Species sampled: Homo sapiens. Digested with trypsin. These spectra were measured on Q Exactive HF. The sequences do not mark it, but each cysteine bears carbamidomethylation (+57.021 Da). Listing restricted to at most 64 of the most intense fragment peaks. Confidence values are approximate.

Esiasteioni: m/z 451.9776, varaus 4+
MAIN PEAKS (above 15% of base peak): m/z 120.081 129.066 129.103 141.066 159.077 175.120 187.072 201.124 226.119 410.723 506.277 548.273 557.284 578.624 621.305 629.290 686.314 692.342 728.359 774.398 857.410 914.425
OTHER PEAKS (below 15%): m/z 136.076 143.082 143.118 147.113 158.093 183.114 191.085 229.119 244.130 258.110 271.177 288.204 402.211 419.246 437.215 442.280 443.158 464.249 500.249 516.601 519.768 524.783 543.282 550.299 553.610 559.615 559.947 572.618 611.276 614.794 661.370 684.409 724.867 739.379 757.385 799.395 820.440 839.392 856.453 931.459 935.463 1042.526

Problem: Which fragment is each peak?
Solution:
175.12 y1+
288.20 y2+
419.25 y3+
506.28 y4+
621.31 y5+
692.34 y6+
820.44 y7+
410.72 y7++
935.46 y8+
524.78 y9++
724.87 y12++
774.40 y13++
516.60 y13+++
559.62 y14+++
578.62 y15+++
129.07 b2+
258.11 b3+
557.28 b10++
158.09 y1-NH3+
271.18 y2-NH3+
548.27 b10-H2O++
159.08 internal GE-CO
187.07 internal GE
201.12 internal EV-CO
229.12 internal EV
244.13 internal DK
500.25 internal VERD
559.95 y14+++ isotope

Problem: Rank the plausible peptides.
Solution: AGEVERDLDKADSMIR
P(correct): 99%

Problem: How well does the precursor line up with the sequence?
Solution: Error +1.5 ppm vs. calculated m/z 451.9769.

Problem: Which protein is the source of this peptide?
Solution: Plectin (PLEC, Q15149), residues 572 to 587.